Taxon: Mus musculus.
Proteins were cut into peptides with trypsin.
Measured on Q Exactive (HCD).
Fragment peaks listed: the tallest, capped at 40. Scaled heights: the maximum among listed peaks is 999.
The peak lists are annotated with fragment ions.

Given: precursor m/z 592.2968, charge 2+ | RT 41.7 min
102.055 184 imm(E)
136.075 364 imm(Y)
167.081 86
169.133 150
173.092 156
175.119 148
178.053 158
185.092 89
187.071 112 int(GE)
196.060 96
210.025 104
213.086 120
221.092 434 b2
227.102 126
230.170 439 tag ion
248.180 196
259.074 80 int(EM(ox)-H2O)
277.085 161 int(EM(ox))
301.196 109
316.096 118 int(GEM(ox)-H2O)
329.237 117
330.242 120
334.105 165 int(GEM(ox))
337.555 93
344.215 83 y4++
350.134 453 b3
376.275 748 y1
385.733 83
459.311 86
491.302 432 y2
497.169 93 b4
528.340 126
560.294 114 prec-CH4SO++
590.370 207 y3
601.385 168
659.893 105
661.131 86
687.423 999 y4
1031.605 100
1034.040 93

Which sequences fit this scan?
{"YGEM(ox)PVDK(tmt)": 0.99}

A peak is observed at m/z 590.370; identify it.
That peak, m/z 590.370, is y3: the last 3 residues (VDK), charge 1+.

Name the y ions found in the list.
y1, y2, y3 and y4.

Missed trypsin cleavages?
Missed sites: 0.

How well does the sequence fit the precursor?
A theoretical m/z of 592.2970 puts the error at -0.3 ppm.